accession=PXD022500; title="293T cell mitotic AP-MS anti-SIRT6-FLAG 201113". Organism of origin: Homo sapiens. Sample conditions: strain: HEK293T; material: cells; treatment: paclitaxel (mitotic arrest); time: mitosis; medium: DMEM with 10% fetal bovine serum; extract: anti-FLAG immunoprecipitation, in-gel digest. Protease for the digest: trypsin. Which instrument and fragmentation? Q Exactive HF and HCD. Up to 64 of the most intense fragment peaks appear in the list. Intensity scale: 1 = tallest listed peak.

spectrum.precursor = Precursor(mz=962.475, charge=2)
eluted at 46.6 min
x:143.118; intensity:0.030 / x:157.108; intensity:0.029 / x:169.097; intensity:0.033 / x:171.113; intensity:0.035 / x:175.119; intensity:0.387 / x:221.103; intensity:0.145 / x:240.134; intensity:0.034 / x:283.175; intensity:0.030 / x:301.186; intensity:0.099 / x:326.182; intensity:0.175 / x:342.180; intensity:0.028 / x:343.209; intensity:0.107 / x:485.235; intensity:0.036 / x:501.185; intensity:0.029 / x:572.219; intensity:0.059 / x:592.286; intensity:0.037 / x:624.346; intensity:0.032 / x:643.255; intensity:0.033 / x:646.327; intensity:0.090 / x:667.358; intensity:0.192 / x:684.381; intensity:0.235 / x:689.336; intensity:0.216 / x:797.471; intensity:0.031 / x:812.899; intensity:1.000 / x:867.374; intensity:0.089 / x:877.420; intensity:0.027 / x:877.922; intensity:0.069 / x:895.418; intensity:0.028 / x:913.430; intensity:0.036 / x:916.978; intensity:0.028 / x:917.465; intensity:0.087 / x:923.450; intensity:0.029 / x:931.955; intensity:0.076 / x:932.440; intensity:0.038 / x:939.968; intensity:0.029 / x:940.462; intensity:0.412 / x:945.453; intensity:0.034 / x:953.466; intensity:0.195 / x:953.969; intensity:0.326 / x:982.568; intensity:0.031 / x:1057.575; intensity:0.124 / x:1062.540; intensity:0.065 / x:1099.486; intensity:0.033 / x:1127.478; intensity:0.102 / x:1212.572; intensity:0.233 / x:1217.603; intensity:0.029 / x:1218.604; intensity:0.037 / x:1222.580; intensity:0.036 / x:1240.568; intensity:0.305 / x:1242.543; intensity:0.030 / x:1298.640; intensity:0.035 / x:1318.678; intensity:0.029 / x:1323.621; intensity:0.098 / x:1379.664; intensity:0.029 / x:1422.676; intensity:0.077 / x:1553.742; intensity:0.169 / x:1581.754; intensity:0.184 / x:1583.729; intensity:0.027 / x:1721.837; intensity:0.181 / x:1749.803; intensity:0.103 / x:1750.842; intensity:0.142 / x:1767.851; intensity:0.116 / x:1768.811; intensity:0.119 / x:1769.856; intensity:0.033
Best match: unknown
Neutral mass: 1922.935 Da